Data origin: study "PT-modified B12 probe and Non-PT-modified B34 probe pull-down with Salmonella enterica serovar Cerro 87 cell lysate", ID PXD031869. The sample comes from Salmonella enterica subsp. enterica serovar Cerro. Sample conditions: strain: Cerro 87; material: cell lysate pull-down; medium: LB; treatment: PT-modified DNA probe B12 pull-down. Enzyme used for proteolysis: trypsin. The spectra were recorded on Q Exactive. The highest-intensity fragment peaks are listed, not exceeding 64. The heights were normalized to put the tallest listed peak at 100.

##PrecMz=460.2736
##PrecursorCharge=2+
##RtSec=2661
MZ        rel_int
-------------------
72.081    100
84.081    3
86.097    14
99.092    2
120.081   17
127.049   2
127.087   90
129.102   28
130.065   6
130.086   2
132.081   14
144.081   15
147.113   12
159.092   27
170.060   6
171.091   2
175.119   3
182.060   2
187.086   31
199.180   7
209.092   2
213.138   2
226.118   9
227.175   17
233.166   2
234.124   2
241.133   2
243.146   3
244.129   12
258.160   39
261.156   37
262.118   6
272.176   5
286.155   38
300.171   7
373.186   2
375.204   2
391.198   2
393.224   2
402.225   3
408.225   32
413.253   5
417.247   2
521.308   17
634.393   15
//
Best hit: VWLLFNK (99%)
Modifications: none
Chemical formula: C47H70N10O9
Calculated monoisotopic mass: 918.5327 Da
Mass error: -0.1 ppm
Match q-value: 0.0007
Annotated peaks:
147.113  y1 +K
261.156  y2 +N
408.225  y3 +F
521.308  y4 +L
634.393  y5 +L
286.155  b2 +VW
129.102  y1-H2O
130.086  y1-NH3
243.146  y2-H2O
244.129  y2-NH3
391.198  y3-NH3
402.225  y6-NH3^2
258.160  a2
199.180  internal LL-CO
227.175  internal LL
234.124  internal FN-CO
262.118  internal FN
272.176  internal WL-CO
300.171  internal WL
375.204  internal LFN
413.253  internal WLL
72.081  imm V
84.081  imm K-NH3
86.097  imm L/I
120.081  imm F
159.092  imm W